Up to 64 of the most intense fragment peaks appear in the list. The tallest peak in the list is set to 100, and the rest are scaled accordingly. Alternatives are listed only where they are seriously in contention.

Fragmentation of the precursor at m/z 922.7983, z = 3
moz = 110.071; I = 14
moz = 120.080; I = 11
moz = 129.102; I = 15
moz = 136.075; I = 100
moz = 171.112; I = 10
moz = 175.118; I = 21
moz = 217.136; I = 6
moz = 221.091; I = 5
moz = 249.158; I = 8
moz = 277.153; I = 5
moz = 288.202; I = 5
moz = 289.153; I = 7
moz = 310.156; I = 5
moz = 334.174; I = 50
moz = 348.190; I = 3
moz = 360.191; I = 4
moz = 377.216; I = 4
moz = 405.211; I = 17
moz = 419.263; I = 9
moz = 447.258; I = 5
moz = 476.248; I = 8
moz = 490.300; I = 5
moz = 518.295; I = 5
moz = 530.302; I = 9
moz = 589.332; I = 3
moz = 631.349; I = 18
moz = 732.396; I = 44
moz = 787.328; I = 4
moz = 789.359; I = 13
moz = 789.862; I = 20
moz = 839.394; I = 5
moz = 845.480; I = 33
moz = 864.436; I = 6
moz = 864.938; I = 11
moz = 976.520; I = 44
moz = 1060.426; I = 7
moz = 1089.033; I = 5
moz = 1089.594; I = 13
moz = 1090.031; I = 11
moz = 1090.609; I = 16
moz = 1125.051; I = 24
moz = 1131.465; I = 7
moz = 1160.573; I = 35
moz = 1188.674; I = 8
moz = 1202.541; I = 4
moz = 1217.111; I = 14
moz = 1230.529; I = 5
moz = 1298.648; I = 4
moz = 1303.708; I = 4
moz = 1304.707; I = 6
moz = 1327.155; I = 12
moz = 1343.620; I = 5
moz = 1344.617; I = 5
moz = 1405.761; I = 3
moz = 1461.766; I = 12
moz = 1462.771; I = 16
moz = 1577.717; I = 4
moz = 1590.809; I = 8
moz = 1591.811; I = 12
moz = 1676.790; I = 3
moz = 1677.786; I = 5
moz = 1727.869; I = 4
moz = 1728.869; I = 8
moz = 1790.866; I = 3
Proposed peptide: IGYLAASQ[+0.9840]SFHEGTDVIMLTTNQIR, 70%; IGYLAASQSFHEGTDVIMLTTNQIR selected as M+1, 20%
Protein: AP-3 complex subunit delta-1 (AP3D1, O14617)
Protein's organism: Homo sapiens
Measured neutral mass: 2765.373 Da
Annotated peaks (best match): immonium H 110.071, immonium F 120.080, immonium Y 136.075, b2 171.112, y1 175.118, int. GY 221.091, int. YL-CO 249.158, int. YL 277.153, y2 288.202, b3 334.174, int. YLA 348.190, int. GYLA 405.211, a4 419.263, b4 447.258, a5 490.300, b5 518.295, y4 530.302, b6 589.332, y5 631.349, y6 732.396, b15++ 789.862, b16++ 839.394, y7 845.480, y15++ 864.436, y15++ isotope 864.938, y8 976.520, y9 1089.594, y20++ 1125.051, y21++ 1160.573, y10 1188.674, y22++ 1217.111, y23++ 1298.648, y11 1303.708, y11 isotope 1304.707, y24++ 1327.155, b13-H2O 1344.617, y13 1461.766, y13 isotope 1462.771, y14 1590.809, y14 isotope 1591.811, b16 1677.786, y15 1727.869, y15 isotope 1728.869, b17 1790.866

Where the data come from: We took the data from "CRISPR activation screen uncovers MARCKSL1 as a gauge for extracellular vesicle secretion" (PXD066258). Source species: Homo sapiens. Digestion of the proteins employed trypsin. Method used for fragmentation: HCD.